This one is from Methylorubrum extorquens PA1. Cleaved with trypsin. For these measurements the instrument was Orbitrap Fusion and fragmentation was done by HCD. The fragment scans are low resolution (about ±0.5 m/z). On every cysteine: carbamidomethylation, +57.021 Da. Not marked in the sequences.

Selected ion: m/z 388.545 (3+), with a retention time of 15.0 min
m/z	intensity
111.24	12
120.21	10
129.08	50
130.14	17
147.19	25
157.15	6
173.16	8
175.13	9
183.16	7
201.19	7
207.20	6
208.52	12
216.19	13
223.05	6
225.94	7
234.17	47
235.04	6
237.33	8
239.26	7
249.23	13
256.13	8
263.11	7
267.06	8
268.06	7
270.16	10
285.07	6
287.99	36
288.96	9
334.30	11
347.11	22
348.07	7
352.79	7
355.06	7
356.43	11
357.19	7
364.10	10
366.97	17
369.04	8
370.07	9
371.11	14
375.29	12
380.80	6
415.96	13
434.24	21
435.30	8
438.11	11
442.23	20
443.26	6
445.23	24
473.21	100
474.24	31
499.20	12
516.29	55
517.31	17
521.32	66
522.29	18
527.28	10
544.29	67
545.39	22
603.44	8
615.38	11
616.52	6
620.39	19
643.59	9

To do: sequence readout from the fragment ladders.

The neutral mass of the precursor (m/z 388.545, 3+) is 1162.613 Da.

y ions, from the C-terminus, starting at water plus a proton (19.018):
y1 147.19: +128.17 = K/Q
y2 234.17: +86.98 = S
y3 347.11: +112.94 = L/I
y4 434.24: +87.13 = S
y5 521.32: +87.08 = S
y6 620.39: +99.07 = V
Going from the last y ion to the whole peptide (MH+): 543.23 = residues not identified by this step

b series read N-terminus first; origin at a proton (1.007):
b(n) 473.21: +472.20 = residues not identified by this step
b(n) 544.29: +71.08 = A

Combined: (472.20 Da)AVSSLS(K/Q). These steps give only the mass of each gap. Any L could be I.

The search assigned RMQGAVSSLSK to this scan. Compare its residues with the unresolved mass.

Gap 472.20 -> RMQG (472.222)
Peptide mass: 1162.613 Da (calculated).

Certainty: 0.99
Fragment ions: 473.21 b4; 544.29 b5; 521.32 y5; 129.08 a1 or y1-H2O; 234.17 y2; 474.24 b4 13C; 147.19 y1; 445.23 a4; 347.11 y3; 545.39 b5 13C; 434.24 y4; 620.39 y6; 522.29 y5 13C; 270.16 b2-H2O; 237.33 b4²⁺; 435.30 y4 13C